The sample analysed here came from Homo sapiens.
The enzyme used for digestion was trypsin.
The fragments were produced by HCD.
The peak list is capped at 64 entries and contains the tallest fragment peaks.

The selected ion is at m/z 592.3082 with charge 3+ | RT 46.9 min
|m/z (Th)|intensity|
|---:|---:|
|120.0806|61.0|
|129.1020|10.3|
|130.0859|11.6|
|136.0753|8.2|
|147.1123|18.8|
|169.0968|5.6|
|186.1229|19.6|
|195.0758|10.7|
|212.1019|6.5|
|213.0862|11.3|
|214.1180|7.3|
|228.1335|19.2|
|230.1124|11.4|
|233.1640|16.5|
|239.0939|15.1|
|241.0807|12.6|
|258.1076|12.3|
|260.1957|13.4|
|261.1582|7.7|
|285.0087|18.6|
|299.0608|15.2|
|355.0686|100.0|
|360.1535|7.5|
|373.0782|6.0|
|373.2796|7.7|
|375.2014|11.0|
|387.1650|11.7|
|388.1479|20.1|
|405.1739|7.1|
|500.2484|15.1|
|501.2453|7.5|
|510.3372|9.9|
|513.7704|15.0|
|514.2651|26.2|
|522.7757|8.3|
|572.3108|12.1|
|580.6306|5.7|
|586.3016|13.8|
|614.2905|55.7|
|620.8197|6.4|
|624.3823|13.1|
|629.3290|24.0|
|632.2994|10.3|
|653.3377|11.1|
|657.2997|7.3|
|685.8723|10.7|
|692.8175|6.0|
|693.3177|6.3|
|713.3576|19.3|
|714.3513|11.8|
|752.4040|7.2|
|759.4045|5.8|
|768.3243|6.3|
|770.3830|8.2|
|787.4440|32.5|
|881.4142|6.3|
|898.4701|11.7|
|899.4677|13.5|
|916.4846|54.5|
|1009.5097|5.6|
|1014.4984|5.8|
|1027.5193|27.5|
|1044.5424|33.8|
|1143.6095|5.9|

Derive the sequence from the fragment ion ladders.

For the precursor at m/z 592.3082 in charge state 3+, the neutral mass is 1773.903 Da.

y-ion series, C-terminus onward, starting at 19.018 (water plus a proton):
y1 147.1123: +128.0945 = K
y2 260.1957: +113.0834 = L/I
y3 373.2796: +113.0839 = L/I
y4 510.3372: +137.0576 = H
y5 624.3823: +114.0451 = N
y6 787.4440: +163.0617 = Y
y7 916.4846: +129.0406 = E
y8 1044.5424: +128.0578 = Q
y9 1143.6095: +99.0671 = V
Last y ion to MH+: 631.30 = a gap (residues unknown)

b fragments, read from the N-terminus, starting with one proton (1.007):
b2 258.1076: +257.1003 = a gap consistent with A + W, or C(+57.02) + P, or E + Q
b3 405.1739: +147.0663 = F
b5 632.2994: +227.1255 = a gap consistent with A + R, or L/I + N, or Q + V

These singly charged ions give only part of the sequence: <gap 257.1003>F<gap 227.1255>VQEYNHLLK. I and L are not distinguished.

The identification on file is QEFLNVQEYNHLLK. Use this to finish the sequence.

257.1003: QE, 257.101 by calculation
227.1255: LN, 227.127 by calculation
The whole peptide comes to 1773.905 Da, against 1773.903 measured.

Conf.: 99%
Fragment annotation:
mz,ion
147.1123,y1
260.1957,y2
373.2796,y3
510.3372,y4
624.3823,y5
787.4440,y6
916.4846,y7
1044.5424,y8
522.7757,y8(2+)
1143.6095,y9
572.3108,y9(2+)
629.3290,y10(2+)
685.8723,y11(2+)
759.4045,y12(2+)
258.1076,b2
405.1739,b3
632.2994,b5
129.1020,y1-H2O
130.0859,y1-NH3
898.4701,y7-H2O
1027.5193,y8-NH3
513.7704,y8-H2O(2+)
514.2651,y8-NH3(2+)
620.8197,y10-NH3(2+)
241.0807,b2-NH3
387.1650,b3-H2O
388.1479,b3-NH3
500.2484,b4-H2O
614.2905,b5-H2O
713.3576,b6-H2O
692.8175,b11-H2O(2+)
230.1124,a2
586.3016,precursor-H2O(3+)
186.1229,int(NV-CO)
214.1180,int(NV)
228.1335,int(LN)
233.1640,int(FL-CO)
261.1582,int(FL)
375.2014,int(FLN)
120.0806,immonium F
136.0753,immonium Y
693.3177,b11-H2O(2+) 13C